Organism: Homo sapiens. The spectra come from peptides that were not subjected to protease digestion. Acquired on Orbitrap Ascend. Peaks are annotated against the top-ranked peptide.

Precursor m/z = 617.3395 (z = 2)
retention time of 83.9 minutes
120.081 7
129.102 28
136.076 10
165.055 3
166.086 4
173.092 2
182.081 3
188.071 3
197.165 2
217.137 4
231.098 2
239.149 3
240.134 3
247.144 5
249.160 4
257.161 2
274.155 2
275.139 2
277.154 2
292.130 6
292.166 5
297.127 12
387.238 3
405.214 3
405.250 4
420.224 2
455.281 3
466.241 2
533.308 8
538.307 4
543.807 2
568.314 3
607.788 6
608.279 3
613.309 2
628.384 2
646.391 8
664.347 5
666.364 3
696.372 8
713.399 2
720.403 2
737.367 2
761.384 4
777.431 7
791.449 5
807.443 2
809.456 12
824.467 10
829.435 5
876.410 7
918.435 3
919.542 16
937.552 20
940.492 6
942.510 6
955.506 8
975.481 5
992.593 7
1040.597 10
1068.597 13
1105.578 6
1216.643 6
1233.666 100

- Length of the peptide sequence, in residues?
  Its length is 9 residues.

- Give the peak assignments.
  120.081 -> imm(F), 136.076 -> imm(Y), 166.086 -> y1+, 274.155 -> b2-H2O+, 275.139 -> b2-NH3+, 292.166 -> b2+, 297.127 -> y2+, 387.238 -> b3-H2O+, 405.214 -> int LYQ, 405.250 -> b3+, 420.224 -> int YQK, 533.308 -> int LYQK, 538.307 -> y4+, 568.314 -> b4+, 666.364 -> y5+, 696.372 -> b5+, 807.443 -> b6-NH3+, 824.467 -> b6+, 829.435 -> y6+, 919.542 -> b7-H2O+, 937.552 -> b7+, 942.510 -> y7+, 1040.597 -> a8+, 1068.597 -> b8+, 1105.578 -> y8+, 1233.666 -> p+

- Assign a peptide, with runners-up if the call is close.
  KYLYQKIMF
Estimated probability: 0.99

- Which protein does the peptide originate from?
  Pescadillo homolog (PES1, O00541), residues 545 to 553.

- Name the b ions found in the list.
  b2, b3, b4, b5, b6, b7 and b8.

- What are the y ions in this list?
  y1, y2, y4, y5, y6, y7 and y8.